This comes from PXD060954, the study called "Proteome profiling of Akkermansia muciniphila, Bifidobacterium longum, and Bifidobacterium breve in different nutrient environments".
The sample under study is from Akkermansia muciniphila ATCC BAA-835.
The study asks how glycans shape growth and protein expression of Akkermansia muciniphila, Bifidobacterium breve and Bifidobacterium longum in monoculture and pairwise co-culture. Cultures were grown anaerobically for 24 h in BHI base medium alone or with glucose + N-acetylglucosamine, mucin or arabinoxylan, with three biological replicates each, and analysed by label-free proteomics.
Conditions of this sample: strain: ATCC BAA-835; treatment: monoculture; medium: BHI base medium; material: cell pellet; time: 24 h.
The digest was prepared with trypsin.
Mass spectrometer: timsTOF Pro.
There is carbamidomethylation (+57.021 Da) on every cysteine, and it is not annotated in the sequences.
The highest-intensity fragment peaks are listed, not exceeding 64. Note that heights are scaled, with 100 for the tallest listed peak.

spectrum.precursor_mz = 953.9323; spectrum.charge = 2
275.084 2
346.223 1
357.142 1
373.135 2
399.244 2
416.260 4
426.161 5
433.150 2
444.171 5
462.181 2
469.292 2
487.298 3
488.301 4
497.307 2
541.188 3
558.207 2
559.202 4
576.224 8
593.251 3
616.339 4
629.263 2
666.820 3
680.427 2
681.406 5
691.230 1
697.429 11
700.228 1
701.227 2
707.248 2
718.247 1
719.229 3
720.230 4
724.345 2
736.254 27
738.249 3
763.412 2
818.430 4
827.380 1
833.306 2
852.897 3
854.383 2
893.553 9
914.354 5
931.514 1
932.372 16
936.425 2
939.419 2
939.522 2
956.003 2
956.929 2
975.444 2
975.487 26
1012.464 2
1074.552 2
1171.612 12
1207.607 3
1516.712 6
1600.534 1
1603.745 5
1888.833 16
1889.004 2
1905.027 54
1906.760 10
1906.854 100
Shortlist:
- DSTSANCPVPDFEAALGR | 99%
Error: -1.4 ppm
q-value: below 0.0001
From protein: Glutamyl-tRNA(Gln) amidotransferase subunit A (gatA, B2UMP4)
Species: Akkermansia muciniphila
Residues the ladder does not order: D1-S2, P10-D11, A15-R18
Matched peaks:
* 416.260 = y4
* 487.298 = y5
* 616.339 = y6
* 763.412 = y7
* 975.487 = y9
* 1074.552 = y10
* 1171.612 = y11
* 1516.712 = y14
* 1603.745 = y15
* 852.897 = y16^2
* 462.181 = b5
* 576.224 = b6
* 736.254 = b7
* 833.306 = b8
* 932.372 = b9
* 373.135 = b4-H2O
* 444.171 = b5-H2O
* 559.202 = b6-NH3
* 718.247 = b7-H2O
* 719.229 = b7-NH3
* 1906.854 = precursor
* 433.150 = int SANC